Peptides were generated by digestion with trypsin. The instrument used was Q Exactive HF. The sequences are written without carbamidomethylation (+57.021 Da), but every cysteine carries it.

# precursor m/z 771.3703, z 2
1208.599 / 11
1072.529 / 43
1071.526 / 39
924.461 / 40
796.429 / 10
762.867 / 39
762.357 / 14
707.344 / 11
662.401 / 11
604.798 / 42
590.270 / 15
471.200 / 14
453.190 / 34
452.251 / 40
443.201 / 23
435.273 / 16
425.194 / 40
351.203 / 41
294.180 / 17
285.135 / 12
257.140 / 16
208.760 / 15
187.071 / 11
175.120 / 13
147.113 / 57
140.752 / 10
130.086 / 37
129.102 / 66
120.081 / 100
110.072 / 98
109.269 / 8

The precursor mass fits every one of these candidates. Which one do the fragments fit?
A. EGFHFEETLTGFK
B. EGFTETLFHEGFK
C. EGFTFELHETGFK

Option A, EGFHFEETLTGFK. Ion matches (b and y): 10 for A, 6 for B and 7 for C.

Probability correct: 99%
Annotation: immonium H 110.07 | immonium F 120.08 | y1-H2O 129.10 | y1-NH3 130.09 | y1 147.11 | b2 187.07 | internal FH-CO 257.14 | internal FH 285.14 | y2 294.18 | y3 351.20 | a4 443.20 | y4 452.25 | b4-H2O 453.19 | b4 471.20 | y10++ 604.80 | parent-H2O++ 762.36 | parent-NH3++ 762.87 | y8 924.46 | y9 1071.53 | y9 isotope 1072.53 | y10 1208.60